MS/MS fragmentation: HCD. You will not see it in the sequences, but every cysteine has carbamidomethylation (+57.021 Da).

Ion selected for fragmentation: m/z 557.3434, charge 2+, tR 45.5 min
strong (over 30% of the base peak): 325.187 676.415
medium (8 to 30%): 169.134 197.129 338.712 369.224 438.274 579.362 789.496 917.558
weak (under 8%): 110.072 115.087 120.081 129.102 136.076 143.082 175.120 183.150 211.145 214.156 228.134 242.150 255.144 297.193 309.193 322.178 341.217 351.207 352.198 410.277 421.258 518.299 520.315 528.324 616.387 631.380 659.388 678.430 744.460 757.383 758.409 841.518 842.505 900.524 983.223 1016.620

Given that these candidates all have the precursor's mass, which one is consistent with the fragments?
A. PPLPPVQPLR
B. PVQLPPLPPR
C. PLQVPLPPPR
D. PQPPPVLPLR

B: PVQLPPLPPR. Ion types: b and y; matched: 2 for A, 12 for B, 9 for C and 2 for D.

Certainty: 99%
Assignments: y1 (175.120) | y3 (369.224) | y5 (579.362) | y6 (676.415) | y6(2+) (338.712) | y7 (789.496) | y8 (917.558) | y9 (1016.620) | b2 (197.129) | b3 (325.187) | b4 (438.274) | b8 (842.505) | y2-17 (255.144) | y3-17 (352.198) | y6-17 (659.388) | y8-17 (900.524) | b5-17 (518.299) | a2 (169.134) | a3 (297.193) | a4 (410.277) | internal LP-28 (183.150) | internal LP (211.145) | internal QL-28 (214.156) | internal VQ (228.134) | internal QL (242.150) | internal VQL (341.217)